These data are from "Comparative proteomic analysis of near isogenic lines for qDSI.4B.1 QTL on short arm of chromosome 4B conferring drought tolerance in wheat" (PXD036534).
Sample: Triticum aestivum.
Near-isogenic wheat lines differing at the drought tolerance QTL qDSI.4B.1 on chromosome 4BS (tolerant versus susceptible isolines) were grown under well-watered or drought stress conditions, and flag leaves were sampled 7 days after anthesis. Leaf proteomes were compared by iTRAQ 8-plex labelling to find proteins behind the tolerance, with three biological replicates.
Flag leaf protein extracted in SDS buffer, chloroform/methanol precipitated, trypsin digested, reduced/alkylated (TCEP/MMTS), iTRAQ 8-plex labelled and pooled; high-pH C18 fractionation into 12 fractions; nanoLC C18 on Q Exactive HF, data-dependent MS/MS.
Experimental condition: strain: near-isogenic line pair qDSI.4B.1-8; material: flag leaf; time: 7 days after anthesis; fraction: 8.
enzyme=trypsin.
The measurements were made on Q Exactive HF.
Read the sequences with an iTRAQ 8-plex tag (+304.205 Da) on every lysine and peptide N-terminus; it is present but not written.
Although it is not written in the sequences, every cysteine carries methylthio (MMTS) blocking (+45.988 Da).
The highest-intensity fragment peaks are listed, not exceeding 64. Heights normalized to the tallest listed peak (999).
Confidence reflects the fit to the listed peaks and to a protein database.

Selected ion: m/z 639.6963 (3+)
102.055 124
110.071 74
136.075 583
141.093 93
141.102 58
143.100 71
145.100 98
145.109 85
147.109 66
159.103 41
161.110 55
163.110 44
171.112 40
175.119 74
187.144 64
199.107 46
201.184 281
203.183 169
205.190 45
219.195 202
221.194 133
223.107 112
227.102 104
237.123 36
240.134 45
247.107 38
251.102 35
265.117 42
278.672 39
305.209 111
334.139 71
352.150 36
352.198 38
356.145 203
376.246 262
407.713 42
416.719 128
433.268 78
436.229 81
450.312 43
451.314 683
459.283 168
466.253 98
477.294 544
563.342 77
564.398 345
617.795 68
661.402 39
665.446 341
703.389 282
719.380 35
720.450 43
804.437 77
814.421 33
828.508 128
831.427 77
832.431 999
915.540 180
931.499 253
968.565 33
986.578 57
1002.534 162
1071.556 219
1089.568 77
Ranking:
1. ATPEEVASYTLK: near certain
PTMs: only the fixed ones | Calculated mass: 1916.0716 Da | Precursor error: -2.4 ppm | Bonds covered: 10 of 11 | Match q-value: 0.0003 | Neutral mass: 1916.067 Da
Annotated peaks: 451.314: y1, 564.398: y2, 665.446: y3, 828.508: y4, 915.540: y5, 986.578: y6, 376.246: b1, 477.294: b2, 703.389: b4, 832.431: b5, 931.499: b6, 1002.534: b7, 1089.568: b8, 968.565: y6-H2O, 459.283: b2-H2O, 814.421: b5-H2O, 1071.556: b8-H2O, 804.437: a5, 171.112: internal-VA, 199.107: internal-TP, 223.107: internal-SY-CO, 227.102: internal-PE, 237.123: internal-YT-CO, 247.107: internal-YT-H2O, 251.102: internal-SY, 265.117: internal-YT, 334.139: internal-SYT-H2O, 352.150: internal-SYT, 356.145: internal-PEE, 102.055: imm E, 136.075: imm Y, 305.209: intact tag